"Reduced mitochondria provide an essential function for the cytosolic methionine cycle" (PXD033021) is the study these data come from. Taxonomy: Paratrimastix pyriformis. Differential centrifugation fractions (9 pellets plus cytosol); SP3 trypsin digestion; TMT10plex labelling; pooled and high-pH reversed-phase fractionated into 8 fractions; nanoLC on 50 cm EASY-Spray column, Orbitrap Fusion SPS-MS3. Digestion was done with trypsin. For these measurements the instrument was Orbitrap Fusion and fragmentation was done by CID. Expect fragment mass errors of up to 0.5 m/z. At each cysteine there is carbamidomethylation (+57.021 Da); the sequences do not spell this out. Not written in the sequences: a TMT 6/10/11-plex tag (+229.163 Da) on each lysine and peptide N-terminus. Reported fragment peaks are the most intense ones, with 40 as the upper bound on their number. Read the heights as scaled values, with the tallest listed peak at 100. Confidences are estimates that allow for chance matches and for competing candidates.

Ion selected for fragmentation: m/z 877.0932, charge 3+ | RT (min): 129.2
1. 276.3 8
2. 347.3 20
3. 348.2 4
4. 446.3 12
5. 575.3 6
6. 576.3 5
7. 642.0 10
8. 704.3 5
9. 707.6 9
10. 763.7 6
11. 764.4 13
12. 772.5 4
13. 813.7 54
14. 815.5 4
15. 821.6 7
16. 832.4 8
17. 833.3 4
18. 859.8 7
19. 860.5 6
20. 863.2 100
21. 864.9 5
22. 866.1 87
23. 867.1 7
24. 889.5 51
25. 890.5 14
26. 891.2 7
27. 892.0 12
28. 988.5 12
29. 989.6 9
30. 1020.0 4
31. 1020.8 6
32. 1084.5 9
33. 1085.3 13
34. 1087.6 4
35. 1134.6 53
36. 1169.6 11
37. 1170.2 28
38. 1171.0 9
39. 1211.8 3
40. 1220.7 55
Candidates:
1. EAQMANYNMM(ox)LVVGQEEVATR | 40%
2. EAQM(ox)ANYNMMLVVGQEEVATR | 40%
3. EAQMANYNM(ox)MLVVGQEEVATR | 10%
The site of the modification is ambiguous.
Organism: Paratrimastix pyriformis
Neutral mass: 2628.258 Da
Peak assignments (best match): b8-NH3 = 1134.6 | y8 = 889.5 | y3 = 347.3 | y8 isotope = 890.5 | y9 = 988.5 | y4 = 446.3 | b9++ = 642.0 | y9 isotope = 989.6 | y7 = 832.4 | y2 = 276.3 | b12++ = 821.6 | y5 = 575.3 | y6 = 704.3 | y7 isotope = 833.3 | y10 = 1087.6 | y7-NH3 = 815.5